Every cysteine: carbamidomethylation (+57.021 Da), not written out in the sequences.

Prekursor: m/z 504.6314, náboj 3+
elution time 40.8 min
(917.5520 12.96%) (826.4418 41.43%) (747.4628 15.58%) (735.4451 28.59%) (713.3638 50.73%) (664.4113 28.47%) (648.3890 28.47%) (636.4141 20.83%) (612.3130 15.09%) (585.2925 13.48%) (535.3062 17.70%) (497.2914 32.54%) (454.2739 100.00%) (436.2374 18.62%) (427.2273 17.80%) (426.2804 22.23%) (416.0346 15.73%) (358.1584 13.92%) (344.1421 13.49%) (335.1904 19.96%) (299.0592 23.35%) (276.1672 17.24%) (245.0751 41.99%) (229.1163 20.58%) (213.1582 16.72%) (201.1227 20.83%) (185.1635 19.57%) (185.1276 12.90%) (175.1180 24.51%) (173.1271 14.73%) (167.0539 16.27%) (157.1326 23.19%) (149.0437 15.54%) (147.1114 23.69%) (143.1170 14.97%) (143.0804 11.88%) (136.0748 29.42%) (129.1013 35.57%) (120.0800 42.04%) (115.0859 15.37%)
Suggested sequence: AAGLNPAAVVLVTSTK, high
Formula: C67H118N18O21 | Calculated mass: 1510.8719 Da | Precursor mass error: +0.3 ppm | Share of listed intensity explained: 22% | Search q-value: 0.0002 | Neutral mass: 1510.872 Da | Order not fixed by the main ion series: G3-N5, P6-A7, A8-V9, S14-T15
Explained peaks:
115.0859  a2+
129.1013  y1-H2O+
143.0804  b2+
147.1114  y1+
335.1904  y3+
427.2273  b5+
436.2374  y4+
535.3062  y5+
648.3890  y6+
747.4628  y7+
917.5520  y9+

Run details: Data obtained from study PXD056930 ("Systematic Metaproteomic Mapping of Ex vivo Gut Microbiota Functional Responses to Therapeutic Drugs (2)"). Recorded for this sample: organism: human gut metagenome; material: feces (ex vivo cultured gut microbiota). Proteolysis was carried out with trypsin. Peptides were fragmented with HCD and the spectra were recorded on Orbitrap Exploris 480.